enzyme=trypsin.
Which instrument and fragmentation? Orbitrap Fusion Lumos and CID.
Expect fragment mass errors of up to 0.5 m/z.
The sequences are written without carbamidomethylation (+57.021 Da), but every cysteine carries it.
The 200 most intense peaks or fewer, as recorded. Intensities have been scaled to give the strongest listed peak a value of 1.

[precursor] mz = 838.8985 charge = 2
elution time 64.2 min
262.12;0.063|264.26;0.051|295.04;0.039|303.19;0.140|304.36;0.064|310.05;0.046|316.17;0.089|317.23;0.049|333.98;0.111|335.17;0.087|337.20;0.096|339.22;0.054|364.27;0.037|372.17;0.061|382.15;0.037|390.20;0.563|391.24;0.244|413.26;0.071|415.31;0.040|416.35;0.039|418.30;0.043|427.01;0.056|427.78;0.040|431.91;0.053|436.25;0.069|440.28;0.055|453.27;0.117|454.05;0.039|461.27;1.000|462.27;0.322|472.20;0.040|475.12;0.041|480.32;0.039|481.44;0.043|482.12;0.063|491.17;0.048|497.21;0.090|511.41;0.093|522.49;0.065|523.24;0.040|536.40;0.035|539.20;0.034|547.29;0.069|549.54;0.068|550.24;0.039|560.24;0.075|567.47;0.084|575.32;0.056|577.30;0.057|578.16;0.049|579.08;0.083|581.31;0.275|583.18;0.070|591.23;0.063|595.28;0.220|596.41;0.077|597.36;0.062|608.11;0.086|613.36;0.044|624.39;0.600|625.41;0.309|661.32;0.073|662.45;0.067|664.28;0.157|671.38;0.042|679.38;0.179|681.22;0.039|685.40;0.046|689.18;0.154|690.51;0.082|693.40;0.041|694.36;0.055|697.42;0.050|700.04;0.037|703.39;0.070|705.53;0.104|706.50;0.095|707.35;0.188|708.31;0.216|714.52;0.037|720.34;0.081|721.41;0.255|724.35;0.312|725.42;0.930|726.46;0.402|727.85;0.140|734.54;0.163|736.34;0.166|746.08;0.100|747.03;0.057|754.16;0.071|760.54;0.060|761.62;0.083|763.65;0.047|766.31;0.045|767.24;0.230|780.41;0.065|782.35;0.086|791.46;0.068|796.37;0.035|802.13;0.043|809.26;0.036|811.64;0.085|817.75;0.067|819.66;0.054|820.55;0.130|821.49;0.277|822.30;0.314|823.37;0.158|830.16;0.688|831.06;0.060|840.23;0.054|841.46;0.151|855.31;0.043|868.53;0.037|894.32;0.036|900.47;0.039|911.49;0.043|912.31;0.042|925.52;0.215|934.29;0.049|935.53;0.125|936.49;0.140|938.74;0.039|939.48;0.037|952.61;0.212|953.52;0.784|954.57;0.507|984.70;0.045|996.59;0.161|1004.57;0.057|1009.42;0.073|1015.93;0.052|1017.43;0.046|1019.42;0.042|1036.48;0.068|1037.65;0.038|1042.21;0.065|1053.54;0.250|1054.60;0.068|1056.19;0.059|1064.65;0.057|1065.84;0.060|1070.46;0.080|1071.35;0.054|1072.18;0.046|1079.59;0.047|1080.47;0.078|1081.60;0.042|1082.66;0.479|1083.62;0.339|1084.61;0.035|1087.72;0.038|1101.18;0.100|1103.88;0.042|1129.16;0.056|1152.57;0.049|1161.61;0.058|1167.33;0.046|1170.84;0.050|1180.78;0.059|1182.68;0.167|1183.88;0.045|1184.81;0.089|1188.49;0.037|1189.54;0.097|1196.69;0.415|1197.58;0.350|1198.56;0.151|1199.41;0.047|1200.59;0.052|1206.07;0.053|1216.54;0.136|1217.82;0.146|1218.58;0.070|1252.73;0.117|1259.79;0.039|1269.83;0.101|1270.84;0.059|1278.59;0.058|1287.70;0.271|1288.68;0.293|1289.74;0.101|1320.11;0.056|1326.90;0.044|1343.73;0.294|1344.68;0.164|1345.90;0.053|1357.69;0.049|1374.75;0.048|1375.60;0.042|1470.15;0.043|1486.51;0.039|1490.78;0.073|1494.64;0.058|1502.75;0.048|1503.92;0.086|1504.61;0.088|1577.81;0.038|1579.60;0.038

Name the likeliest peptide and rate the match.
VSFFNELDTYASQR, 0.99

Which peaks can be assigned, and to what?
303.19 y2+, 390.20 y3+, 461.27 y4+, 624.39 y5+, 725.42 y6+, 953.52 y8+, 1082.66 y9+, 1196.69 y10+, 1343.73 y11+, 1490.78 y12+, 746.08 y12++, 1577.81 y13+, 595.28 b5+, 724.35 b6+, 952.61 b8+, 1053.54 b9+, 1216.54 b10+, 1287.70 b11+, 1374.75 b12+, 1502.75 b13+, 936.49 y8-NH3+, 316.17 b3-H2O+, 577.30 b5-H2O+, 707.35 b6-NH3+, 1036.48 b9-NH3+, 1357.69 b12-NH3+, 453.27 a4+, 935.53 y8-H2O+ or b8-NH3+, 830.16 p-H2O++, 462.27 y4+ isotope, 596.41 b5+ isotope, 625.41 y5+ isotope, 726.46 y6+ isotope, 954.57 y8+ isotope, 1037.65 b9-NH3+ isotope, 1054.60 b9+ isotope, 1083.62 y9+ isotope, 1197.58 y10+ isotope, 1344.68 y11+ isotope, 1375.60 b12+ isotope

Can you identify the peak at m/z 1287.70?
The peak at m/z 1287.70 belongs to b11+, i.e. the first 11 residues (VSFFNELDTYA), charge 1+.

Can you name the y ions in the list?
y2, y3, y4, y5, y6, y8, y9, y10, y11, y12 and y13.

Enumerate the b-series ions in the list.
b5, b6, b8, b9, b10, b11, b12 and b13.